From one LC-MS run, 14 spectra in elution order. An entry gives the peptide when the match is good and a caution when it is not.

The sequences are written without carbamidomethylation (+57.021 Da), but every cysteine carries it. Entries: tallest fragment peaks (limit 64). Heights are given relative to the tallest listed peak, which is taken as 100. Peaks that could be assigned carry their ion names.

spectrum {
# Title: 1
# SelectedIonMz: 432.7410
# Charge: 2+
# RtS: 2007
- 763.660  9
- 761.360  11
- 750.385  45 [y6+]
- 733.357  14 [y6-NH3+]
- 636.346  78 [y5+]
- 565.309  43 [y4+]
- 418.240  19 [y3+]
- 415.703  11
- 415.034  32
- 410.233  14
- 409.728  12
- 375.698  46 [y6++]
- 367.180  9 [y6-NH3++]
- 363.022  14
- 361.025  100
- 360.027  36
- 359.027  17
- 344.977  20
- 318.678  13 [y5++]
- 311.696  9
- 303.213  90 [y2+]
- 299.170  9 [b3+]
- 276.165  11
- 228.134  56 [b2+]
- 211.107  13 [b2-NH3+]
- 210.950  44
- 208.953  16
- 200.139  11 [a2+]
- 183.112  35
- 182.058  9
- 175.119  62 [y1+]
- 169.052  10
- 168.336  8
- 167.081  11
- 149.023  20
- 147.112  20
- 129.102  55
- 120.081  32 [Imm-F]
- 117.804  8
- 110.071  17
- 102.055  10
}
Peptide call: LNAFDKR via the M+1 peak (confidence 99%)
Mods: none
Cleavages seen: 6 of 6
Protein match: Small subunit processome component 20 homolog (Utp20, Q5XG71)
Order not shown by the fragments: none

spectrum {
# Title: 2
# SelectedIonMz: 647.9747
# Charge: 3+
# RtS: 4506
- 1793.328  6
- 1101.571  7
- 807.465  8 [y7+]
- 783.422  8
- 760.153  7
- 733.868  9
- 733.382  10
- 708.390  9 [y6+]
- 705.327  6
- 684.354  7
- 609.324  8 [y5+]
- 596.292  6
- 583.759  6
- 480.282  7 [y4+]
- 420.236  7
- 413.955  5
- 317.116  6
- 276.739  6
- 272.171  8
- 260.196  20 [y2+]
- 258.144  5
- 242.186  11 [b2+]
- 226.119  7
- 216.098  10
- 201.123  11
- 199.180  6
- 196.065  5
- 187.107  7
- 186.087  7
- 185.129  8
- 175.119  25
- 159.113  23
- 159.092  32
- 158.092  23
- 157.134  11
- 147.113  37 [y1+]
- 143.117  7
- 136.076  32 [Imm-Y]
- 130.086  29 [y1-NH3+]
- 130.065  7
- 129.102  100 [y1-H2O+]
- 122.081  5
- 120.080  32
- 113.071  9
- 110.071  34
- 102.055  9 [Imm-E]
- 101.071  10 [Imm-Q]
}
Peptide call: KLPQEDM[+15.9949]CDVVEGYIK via the M+2 peak (confidence 85%)
Mods: oxidation on M7
Cleavages seen: 7 of 15
Protein match: Nucleolar pre-ribosomal-associated protein 1 (Urb1, Q571H0)
Order not shown by the fragments: K1-L2, P3-D9, G13-Y14

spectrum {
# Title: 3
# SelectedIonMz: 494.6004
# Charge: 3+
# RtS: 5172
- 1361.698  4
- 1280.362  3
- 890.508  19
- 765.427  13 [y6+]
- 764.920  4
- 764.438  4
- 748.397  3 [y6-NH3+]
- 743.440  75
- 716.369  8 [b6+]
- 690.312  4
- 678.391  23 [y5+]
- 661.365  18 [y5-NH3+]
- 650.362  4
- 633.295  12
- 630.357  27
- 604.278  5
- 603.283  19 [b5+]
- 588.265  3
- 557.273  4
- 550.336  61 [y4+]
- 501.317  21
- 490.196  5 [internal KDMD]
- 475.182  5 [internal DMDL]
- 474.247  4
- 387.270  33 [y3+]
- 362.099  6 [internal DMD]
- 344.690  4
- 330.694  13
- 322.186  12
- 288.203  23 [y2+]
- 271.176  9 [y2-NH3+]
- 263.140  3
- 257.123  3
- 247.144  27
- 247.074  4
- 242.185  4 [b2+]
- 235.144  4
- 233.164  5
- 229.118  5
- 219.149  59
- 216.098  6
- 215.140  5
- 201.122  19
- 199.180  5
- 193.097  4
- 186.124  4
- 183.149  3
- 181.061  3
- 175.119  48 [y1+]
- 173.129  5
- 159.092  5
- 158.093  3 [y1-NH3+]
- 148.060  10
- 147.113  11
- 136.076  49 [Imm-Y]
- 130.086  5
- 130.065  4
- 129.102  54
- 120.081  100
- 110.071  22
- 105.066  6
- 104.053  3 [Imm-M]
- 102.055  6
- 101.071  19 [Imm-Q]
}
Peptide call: LKDMDLSQYVIR via the M+1 peak (confidence 99%)
Mods: none
Cleavages seen: 8 of 11
Protein match: RNA cytidine acetyltransferase (Nat10, Q8K224)
Order not shown by the fragments: L1-K2, D3-D5

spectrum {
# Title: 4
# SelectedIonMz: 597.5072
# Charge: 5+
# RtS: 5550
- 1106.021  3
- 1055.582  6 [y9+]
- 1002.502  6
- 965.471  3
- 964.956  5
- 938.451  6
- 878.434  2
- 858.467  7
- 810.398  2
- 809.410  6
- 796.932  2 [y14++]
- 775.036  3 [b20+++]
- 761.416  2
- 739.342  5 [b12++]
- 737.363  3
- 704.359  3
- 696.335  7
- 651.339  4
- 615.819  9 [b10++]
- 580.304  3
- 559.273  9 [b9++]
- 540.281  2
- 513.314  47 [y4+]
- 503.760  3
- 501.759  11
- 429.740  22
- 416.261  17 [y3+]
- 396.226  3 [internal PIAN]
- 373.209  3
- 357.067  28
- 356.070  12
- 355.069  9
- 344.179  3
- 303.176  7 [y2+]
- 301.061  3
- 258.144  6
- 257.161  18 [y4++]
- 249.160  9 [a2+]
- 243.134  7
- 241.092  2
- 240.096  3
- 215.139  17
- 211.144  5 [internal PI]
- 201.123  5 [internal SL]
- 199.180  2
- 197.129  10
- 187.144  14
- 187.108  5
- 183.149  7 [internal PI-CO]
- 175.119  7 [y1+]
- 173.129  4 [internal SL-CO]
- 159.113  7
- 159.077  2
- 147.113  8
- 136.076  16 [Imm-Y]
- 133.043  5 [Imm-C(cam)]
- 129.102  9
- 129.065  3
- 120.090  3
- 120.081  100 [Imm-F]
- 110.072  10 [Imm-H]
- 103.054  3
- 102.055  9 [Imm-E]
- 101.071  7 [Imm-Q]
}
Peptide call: LYKDHFQGQLCSLAEHPIANFPLQR via the M+1 peak (confidence 90%)
Mods: only the fixed ones
Cleavages seen: 10 of 24
Protein match: Nucleolar protein 9 (Nop9, Q8BMC4)
Order not shown by the fragments: L1-Q9, L13-H16, P17-N20

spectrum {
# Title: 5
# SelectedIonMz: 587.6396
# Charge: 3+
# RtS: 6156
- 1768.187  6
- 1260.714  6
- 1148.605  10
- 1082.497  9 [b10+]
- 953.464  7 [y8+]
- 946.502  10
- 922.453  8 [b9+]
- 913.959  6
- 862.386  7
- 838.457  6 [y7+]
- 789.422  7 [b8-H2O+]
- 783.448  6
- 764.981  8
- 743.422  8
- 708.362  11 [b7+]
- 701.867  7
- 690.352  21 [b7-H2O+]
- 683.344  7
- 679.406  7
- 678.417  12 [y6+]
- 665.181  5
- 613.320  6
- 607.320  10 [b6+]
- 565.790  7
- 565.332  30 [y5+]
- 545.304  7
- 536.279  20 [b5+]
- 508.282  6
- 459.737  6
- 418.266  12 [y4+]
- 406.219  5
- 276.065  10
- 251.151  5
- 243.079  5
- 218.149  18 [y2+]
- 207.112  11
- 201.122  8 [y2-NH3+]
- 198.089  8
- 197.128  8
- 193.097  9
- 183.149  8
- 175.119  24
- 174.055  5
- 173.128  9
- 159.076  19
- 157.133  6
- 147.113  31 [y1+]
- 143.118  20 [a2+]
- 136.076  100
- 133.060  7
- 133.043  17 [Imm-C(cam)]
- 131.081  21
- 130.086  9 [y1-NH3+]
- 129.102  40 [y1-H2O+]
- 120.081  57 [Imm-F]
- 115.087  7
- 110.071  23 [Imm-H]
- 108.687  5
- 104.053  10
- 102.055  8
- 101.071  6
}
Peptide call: AVDHLATVDCIFSLAK via the M+1 peak (confidence 99%)
Mods: only the fixed ones
Cleavages seen: 10 of 15
Protein match: DNA mismatch repair protein Msh3 (Msh3, P13705)
Order not shown by the fragments: A1-L5, S13-L14

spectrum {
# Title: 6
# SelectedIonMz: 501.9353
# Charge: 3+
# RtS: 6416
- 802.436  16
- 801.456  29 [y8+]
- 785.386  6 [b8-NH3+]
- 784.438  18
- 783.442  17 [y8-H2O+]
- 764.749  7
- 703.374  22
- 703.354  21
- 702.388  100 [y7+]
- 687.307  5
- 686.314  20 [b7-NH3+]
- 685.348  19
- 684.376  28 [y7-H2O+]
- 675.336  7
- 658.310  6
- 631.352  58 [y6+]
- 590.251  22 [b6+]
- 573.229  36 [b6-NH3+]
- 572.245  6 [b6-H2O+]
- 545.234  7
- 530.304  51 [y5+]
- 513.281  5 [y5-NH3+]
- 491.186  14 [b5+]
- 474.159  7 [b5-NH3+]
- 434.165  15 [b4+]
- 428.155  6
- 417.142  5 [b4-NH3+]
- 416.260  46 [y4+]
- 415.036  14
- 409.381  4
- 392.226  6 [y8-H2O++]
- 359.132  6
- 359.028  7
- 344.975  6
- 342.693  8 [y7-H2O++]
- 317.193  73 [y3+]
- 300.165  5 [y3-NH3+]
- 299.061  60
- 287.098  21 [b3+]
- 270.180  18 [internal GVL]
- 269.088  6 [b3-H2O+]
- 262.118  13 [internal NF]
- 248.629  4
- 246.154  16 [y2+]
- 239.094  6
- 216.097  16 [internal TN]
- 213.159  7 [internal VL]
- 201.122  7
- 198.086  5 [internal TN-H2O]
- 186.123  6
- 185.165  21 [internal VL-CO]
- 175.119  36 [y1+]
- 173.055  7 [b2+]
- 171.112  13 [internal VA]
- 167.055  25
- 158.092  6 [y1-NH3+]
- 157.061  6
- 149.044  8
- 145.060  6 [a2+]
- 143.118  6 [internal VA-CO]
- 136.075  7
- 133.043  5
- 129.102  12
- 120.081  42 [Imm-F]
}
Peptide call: N[+0.9840]GNFGVLVATNVAAR (confidence 75%) or NGN[+0.9840]FGVLVATNVAAR (confidence 10%)
Too few site-determining ions to place the modification firmly.
Protein match: Nucleolar RNA helicase 2 (Ddx21, Q9JIK5)

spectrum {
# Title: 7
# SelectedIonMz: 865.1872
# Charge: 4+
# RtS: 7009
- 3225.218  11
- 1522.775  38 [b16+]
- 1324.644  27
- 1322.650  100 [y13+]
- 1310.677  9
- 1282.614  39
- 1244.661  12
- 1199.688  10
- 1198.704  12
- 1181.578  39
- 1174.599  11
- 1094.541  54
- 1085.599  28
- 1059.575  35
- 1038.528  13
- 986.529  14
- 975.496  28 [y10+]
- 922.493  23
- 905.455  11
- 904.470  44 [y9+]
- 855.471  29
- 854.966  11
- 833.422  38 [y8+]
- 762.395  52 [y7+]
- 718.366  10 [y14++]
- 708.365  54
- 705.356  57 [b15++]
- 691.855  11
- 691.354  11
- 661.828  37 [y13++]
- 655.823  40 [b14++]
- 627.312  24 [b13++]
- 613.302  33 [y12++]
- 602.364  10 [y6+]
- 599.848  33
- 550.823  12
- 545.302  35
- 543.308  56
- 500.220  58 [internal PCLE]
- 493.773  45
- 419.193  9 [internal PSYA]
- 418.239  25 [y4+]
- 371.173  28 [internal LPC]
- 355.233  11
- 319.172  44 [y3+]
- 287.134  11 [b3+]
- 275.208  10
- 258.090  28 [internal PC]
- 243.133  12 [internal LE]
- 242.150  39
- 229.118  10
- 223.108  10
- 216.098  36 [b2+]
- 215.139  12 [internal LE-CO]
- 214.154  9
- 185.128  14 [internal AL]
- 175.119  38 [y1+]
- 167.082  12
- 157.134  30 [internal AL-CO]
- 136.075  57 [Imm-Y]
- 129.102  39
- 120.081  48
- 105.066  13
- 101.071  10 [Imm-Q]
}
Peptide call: SQAASERPVAGQAGVLPCLELPSYAAACALVGSR via the M+1 peak (confidence 99%)
Mods: only the fixed ones
Cleavages seen: 17 of 33
Protein match: DNA-directed RNA polymerase I subunit RPA43 (Polr1f, Q78WZ7)
Order not shown by the fragments: S1-Q2, A4-A13, P17-E20, S23-Y24, A29-L30, G32-S33

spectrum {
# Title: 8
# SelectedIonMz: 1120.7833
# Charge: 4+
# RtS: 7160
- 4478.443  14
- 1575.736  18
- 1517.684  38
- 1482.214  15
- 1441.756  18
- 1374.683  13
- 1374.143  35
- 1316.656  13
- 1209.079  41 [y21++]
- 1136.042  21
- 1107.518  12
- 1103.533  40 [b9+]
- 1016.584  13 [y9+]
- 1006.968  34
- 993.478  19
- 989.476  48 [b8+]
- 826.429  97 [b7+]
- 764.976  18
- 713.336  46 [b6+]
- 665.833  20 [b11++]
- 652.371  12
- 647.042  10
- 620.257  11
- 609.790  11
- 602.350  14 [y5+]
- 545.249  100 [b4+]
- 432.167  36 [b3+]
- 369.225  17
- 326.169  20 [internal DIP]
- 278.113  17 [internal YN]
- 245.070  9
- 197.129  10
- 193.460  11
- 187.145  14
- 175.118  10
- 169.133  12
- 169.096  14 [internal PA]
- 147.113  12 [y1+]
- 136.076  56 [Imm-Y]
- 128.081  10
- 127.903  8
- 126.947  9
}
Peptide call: RCDIPALYNNLDASQDTLFSAQFSQEESMESLTLTEKPK via the M+3 peak (confidence 60%) or RCDIPALYNNLDASQDTLFSAQ[+0.9840]FSQEESMESLTLTEKPK via the M+2 peak (confidence 10%) or RCDIPALYNNLDASQDTLFSAQFSQ[+0.9840]EESMESLTLTEKPK via the M+2 peak (confidence 10%)
Deamidation and a 13C precursor both add about 1 Da.

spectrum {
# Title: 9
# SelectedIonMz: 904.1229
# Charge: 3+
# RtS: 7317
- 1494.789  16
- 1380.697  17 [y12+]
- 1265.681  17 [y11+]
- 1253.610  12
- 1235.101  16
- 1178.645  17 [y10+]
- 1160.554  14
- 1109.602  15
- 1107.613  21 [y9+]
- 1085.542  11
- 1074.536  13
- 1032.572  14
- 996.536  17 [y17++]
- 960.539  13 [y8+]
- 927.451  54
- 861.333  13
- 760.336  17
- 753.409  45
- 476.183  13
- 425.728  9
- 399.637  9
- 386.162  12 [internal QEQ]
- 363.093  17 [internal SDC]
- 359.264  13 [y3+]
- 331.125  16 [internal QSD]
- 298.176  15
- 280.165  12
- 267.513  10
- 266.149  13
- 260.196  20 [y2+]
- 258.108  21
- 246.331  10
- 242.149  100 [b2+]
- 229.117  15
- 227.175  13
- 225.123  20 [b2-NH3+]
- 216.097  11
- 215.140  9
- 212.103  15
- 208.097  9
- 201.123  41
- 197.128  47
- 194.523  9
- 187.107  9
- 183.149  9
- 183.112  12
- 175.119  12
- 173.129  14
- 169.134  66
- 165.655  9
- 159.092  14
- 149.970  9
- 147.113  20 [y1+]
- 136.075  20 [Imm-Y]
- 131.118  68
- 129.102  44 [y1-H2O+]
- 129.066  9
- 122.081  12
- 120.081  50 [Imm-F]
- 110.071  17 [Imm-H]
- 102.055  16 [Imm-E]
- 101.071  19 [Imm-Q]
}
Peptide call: IQSDCIQEQLLDSAFSTHYLVLK via the M+2 peak (confidence 85%)
Mods: only the fixed ones
Cleavages seen: 10 of 22
Protein match: Fanconi anemia group D2 protein homolog (Fancd2, Q80V62)
Order not shown by the fragments: I1-Q2, S3-I6, Q7-L11, S16-L20

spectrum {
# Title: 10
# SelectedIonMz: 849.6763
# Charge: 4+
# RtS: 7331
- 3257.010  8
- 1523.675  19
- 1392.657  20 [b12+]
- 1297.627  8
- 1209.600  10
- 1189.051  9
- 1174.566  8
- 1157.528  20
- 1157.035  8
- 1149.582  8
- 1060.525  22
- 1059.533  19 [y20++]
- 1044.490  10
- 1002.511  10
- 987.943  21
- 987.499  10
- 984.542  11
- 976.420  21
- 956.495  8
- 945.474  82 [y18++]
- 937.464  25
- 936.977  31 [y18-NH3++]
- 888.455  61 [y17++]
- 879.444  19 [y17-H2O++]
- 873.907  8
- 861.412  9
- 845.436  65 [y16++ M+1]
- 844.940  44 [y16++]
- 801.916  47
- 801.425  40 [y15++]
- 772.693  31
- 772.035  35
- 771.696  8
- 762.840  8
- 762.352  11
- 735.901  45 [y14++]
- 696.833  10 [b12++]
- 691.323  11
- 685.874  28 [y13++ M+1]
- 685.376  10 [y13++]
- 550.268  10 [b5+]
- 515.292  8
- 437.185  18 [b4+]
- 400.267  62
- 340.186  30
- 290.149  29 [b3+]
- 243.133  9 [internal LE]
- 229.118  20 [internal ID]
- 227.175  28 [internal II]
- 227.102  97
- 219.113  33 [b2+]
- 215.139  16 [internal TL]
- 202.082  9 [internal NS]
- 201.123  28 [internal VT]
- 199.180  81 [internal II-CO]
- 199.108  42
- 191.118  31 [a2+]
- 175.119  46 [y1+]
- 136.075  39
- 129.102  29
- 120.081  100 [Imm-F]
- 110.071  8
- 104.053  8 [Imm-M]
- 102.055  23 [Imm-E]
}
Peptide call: AFAM[+15.9949]IIDKLEEDINSSMTNSTAASRPPVTLR via the M+1 peak (confidence 85%)
Mods: oxidation on M4
Cleavages seen: 13 of 30
Protein match: Poly(rC)-binding protein 1 (Pcbp1, P60335)
Order not shown by the fragments: A1-F2, I6-E11, N19-L30

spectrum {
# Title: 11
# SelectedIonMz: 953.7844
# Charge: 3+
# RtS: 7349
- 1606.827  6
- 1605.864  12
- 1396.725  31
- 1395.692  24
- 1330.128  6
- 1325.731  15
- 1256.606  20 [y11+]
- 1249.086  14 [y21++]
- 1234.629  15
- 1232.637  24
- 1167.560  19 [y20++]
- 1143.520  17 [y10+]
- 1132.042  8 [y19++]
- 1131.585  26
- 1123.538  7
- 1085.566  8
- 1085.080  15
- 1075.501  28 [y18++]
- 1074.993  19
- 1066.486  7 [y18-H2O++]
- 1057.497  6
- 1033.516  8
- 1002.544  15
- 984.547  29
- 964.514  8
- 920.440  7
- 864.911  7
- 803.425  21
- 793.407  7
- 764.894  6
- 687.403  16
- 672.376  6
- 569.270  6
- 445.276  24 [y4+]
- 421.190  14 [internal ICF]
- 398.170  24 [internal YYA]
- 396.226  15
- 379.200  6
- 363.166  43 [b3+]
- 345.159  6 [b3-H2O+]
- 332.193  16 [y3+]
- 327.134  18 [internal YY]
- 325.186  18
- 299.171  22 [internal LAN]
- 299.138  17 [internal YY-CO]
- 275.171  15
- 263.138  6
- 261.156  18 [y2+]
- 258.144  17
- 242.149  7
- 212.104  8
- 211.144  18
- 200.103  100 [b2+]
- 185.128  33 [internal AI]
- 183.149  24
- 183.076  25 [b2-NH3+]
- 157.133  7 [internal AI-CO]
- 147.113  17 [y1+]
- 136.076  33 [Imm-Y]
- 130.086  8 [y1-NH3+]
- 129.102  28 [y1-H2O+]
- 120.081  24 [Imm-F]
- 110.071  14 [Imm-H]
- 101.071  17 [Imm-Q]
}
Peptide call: AQYYAICFLN[+0.9840]QMVLSHEESELANK (confidence 35%) or AQYYAICFLNQ[+0.9840]MVLSHEESELANK (confidence 25%)
Too few site-determining ions to place the modification firmly.

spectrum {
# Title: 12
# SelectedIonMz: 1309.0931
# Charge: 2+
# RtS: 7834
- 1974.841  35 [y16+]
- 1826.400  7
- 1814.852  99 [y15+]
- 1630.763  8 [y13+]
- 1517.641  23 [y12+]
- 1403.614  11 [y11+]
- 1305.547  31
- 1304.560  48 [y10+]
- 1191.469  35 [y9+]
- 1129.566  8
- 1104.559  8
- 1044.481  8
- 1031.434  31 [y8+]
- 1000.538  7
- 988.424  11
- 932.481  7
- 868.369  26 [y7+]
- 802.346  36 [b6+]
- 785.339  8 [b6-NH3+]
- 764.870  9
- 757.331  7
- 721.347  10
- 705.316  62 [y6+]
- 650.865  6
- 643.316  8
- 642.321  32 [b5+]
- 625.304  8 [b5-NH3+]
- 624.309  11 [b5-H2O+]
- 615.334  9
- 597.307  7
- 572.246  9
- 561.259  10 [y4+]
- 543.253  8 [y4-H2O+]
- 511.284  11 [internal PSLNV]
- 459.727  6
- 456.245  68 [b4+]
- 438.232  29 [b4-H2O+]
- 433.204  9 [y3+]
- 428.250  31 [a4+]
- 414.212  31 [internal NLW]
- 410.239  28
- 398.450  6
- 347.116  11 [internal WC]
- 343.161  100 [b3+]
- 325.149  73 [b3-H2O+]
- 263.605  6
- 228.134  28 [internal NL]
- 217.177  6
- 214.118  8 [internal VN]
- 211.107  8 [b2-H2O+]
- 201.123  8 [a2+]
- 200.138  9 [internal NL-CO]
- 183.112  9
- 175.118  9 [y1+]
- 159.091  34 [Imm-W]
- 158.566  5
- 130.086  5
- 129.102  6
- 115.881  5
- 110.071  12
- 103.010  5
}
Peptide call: EVNLWCPSLNVLCYYGSQEER via the M+1 peak (confidence 99%)
Mods: only the fixed ones
Cleavages seen: 15 of 20
Protein match: SWI/SNF-related matrix-associated actin-dependent regulator of chromatin subfamily A containing DEAD/H box 1 (Smarcad1, Q04692)
Order not shown by the fragments: E1-N3, P7-S8, G16-S17

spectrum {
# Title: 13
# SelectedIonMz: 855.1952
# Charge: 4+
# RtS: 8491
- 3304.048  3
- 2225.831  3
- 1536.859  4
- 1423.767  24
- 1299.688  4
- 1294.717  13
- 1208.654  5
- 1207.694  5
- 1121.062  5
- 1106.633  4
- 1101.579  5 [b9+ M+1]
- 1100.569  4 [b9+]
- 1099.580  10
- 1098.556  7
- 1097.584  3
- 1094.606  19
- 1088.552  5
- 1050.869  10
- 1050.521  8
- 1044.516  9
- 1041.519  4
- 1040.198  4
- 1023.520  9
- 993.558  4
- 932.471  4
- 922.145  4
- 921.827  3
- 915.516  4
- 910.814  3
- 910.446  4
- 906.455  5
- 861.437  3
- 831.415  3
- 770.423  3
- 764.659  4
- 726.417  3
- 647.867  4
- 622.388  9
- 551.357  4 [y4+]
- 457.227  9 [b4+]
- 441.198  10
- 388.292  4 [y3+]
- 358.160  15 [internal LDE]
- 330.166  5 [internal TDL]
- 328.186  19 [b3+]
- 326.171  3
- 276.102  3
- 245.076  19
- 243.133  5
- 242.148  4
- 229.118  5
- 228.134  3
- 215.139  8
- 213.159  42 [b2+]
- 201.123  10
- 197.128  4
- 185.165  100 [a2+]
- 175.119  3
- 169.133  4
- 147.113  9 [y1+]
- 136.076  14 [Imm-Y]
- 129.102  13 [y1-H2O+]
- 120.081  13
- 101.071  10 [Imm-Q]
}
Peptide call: VLDEITLCRTDLEIQYETLSEELTYLKK via the M+2 peak (confidence 90%)
Mods: only the fixed ones
Cleavages seen: 7 of 27
Protein match: Keratin, type I cytoskeletal 25 (Krt25, Q8VCW2)
Order not shown by the fragments: V1-L2, I5-R9, T10-T24, L26-K27

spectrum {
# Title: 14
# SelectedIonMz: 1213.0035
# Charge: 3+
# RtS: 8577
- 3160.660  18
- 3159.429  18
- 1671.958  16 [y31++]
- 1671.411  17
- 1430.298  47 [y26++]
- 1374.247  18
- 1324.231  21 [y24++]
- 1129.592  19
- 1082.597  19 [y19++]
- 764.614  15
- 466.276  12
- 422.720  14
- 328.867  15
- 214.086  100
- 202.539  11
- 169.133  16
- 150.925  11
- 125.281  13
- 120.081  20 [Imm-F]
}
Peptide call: FM[+15.9949]PVSSLIVGVDLVPIKPLPN[+0.9840]VVTLQEDITTER (confidence 35%) or FM[+15.9949]PVSSLIVGVDLVPIKPLPNVVTLQ[+0.9840]EDITTER (confidence 15%)
Too few site-determining ions to place the modification firmly.

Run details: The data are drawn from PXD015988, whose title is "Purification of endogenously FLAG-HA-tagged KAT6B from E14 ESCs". The material is from Mus musculus. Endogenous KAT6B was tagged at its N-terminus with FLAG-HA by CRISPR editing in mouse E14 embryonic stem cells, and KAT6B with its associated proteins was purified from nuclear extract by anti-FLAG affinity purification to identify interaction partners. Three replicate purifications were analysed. Nuclear extract, anti-FLAG bead pull-down, 3xFLAG peptide elution, SDS-PAGE, in-gel trypsin digestion, StageTip cleanup; nanoLC on 50 cm EASY-Spray column, Orbitrap Fusion Lumos DDA with HCD and ion trap MS2. The sample: strain: E14 embryonic stem cells; material: nuclear extract; genotype: endogenous N-terminal FLAG-HA-tagged Kat6b; treatment: FLAG affinity purification, bait KAT6B; extract: anti-FLAG pull-down eluate, in-gel trypsin digest. Protease used: trypsin. Measured on Orbitrap Fusion Lumos (HCD).